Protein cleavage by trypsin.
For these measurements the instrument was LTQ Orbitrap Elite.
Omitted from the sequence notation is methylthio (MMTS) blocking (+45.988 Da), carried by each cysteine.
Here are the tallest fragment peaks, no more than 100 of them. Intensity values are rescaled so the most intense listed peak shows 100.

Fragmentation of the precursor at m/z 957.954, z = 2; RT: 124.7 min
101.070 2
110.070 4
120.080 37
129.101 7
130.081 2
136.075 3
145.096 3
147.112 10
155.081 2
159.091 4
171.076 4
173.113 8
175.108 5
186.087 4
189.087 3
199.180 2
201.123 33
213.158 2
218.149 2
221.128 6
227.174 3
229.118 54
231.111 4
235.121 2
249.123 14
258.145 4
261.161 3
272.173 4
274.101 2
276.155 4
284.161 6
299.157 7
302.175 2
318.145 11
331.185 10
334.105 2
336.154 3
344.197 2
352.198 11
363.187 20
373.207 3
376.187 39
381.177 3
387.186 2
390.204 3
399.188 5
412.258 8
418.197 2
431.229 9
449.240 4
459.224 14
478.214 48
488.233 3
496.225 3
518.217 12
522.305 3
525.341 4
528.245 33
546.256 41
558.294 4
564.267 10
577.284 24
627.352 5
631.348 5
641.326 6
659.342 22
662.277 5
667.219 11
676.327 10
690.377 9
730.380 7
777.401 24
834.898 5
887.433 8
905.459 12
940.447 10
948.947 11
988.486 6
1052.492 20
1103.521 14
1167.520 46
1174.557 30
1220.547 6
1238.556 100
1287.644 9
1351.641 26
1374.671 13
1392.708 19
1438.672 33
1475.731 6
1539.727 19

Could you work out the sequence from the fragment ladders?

Precursor (2+) at m/z 957.954: neutral mass 1913.893 Da.

y ladder as read from the C-terminus, with water plus a proton (19.018) as the base:
y1 147.112: +128.094 = K
y2 276.155: +129.043 = E
y3 363.187: +87.032 = S
y4 478.214: +115.027 = D
y5 577.284: +99.070 = V
y7 777.401: +200.117 = tentatively L/I + S, or T + V, order unknown
y8 905.459: +128.058 = Q
y9 1052.492: +147.033 = M(+15.99)
y10 1167.520: +115.028 = D
y11 1238.556: +71.036 = A
y12 1351.641: +113.085 = L/I
y13 1438.672: +87.031 = S
y14 1539.727: +101.055 = T
From: last y ion; to: whole peptide (MH+); difference: 375.17 = a stretch that the mass alone does not identify

b ions read from the N-terminal end; the starting point is a proton (1.007):
b2 229.118: +228.111 = tentatively D + L/I, or E + V, or M + P, order unknown
b3 376.187: +147.069 = F
b5 564.267: +188.080 = tentatively G + M, or S + T, order unknown

These singly charged ions give only part of the sequence: [gap 228.111]FTSLADM[Oxidation]Q[gap 200.117]VDSEK. L is written for L/I.

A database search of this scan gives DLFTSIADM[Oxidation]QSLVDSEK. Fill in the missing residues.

228.111: DL, 228.111 by calculation
200.117: SL, 200.116 by calculation
The whole peptide comes to 1913.893 Da, against 1913.893 measured.

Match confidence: confident
Peak labels:
ion	m/z
imm(Q)	101.070
imm(F)	120.080
y1-H2O+	129.101
y1+	147.112
int(TS-H2O)	171.076
int(TS)	189.087
a2+	201.123
int(LV)	213.158
int(FT-CO)	221.128
b2+	229.118
int(FT-H2O)	231.111
int(FT)	249.123
y2-H2O+	258.145
int(LF)	261.161
y2+	276.155
int(FTS-H2O)	318.145
int(ADM[Oxidation])	334.105
int(FTS)	336.154
y3+	363.187
int(TSIA)	373.207
b3+	376.187
int(SIAD)	387.186
int(LFTS)	449.240
b4-H2O+	459.224
y4+	478.214
b5-H2O+	546.256
b5+	564.267
y5+	577.284
b6-H2O+	659.342
y12++	676.327
b7-H2O+	730.380
y7+	777.401
y15-H2O++	834.898
y8+	905.459
precursor-H2O++	948.947
y9+	1052.492
y10-CH4SO+	1103.521
y10+	1167.520
y11-CH4SO+	1174.557
y11-H2O+	1220.547
y11+	1238.556
y12-CH4SO+	1287.644
y12+	1351.641
y13-CH4SO+	1374.671
y13+	1438.672
y14-CH4SO+	1475.731
y14+	1539.727